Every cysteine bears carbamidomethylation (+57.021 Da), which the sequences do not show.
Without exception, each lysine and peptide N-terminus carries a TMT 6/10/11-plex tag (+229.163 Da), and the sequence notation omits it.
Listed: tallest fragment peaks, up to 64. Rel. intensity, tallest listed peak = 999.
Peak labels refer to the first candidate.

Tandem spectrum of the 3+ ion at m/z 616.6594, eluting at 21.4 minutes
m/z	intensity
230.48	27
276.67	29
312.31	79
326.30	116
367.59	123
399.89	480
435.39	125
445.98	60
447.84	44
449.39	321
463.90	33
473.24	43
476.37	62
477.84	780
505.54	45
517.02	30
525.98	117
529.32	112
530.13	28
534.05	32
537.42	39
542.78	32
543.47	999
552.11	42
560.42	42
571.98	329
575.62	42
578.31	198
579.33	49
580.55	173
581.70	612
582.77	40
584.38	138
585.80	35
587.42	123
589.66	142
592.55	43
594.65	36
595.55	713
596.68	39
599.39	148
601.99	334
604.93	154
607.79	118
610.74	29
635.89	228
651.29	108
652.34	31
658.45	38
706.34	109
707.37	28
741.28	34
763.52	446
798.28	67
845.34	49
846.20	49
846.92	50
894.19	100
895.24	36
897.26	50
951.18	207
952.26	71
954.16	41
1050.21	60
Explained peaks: 578.31 [y3 +KDS], 706.34 [y4 +Q], 763.52 [y5 +G], 447.84 [y6^2 +M], 476.37 [y7^2 +G], 525.98 [y8^2 +V], 599.39 [y9^2 +M[+15.9949]], 741.28 [y12^2 +QGV], 276.67 [b3^2 +HQG], 651.29 [b4 +V], 326.30 [b4^2], 798.28 [b5 +M[+15.9949]], 399.89 [b5^2], 449.39 [b6^2 +V], 477.84 [b7^2 +G], 543.47 [b8^2 +M], 571.98 [b9^2 +G], 635.89 [b10^2 +Q], 581.70 [b12^3 +KD], 579.33 [y3 iso1], 652.34 [b4 iso1], 707.37 [y4 iso1]
Rank 1: HQGVM[+15.9949]VGMGQKDS, 0.90
Formula: C71[13C]8H132N20[15N]2O24S2
Monoisotopic mass: 1846.9435 Da
Intensity explained: 58%
Bonds covered: 10 of 12
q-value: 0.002
Measured neutral mass: 1846.956 Da
Order taken from the database: Q2-G3, K11-D12

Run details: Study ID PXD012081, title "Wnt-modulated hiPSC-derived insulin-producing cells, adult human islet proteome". Derived from Homo sapiens. Sample details: run type: fraction series; material: hiPSC-derived pancreatic endocrine cells and adult pancreatic islets (mixed in TMT pool); extract: basic pH reversed-phase peptide fraction. The peptides come from proteins digested with trypsin. Note that the data were acquired on Orbitrap Fusion with CID fragmentation. Low-resolution MS/MS; allow 0.5 m/z on fragment masses.